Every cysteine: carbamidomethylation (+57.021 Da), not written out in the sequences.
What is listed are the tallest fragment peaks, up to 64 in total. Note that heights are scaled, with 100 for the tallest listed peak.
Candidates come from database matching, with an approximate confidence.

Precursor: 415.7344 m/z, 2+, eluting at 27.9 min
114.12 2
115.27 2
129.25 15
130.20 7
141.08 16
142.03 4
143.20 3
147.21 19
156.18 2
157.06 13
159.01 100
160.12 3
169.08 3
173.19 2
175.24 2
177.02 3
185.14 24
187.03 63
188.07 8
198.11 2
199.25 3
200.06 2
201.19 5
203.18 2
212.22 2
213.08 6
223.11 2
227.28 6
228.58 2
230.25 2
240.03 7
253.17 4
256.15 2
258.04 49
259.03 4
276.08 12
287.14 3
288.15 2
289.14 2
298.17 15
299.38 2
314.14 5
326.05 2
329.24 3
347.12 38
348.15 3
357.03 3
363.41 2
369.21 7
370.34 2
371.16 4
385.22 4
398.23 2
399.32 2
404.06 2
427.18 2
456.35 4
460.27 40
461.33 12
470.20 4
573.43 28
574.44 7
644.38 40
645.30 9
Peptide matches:
1) DAAIIAEK: confident, 99%
Calculated mass: 829.4545 Da; Explained intensity: 67%; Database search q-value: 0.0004; Observed mass: 829.454 Da; Order not shown by the fragments: D1-A2
Fragment assignments:
* 147.21 = y1
* 159.01 = a2
* 169.08 = b2-18
* 187.03 = b2
* 240.03 = b3-18
* 258.04 = b3
* 276.08 = y2
* 329.24 = y3-18
* 347.12 = y3
* 371.16 = b4
* 460.27 = y4
* 461.33 = y4+i
* 573.43 = y5
* 574.44 = y5+i
* 644.38 = y6
* 645.30 = y6+i

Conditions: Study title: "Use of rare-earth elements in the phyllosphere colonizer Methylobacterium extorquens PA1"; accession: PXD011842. The sample was sourced from Methylorubrum extorquens PA1. Recorded for this sample: strain: PA1; material: bacterial cells; setting: in planta (Arabidopsis thaliana phyllosphere). The digesting enzyme was trypsin. Instrument used: Orbitrap Fusion. Fragmentation used: HCD. The fragment scans are low resolution (about ±0.5 m/z).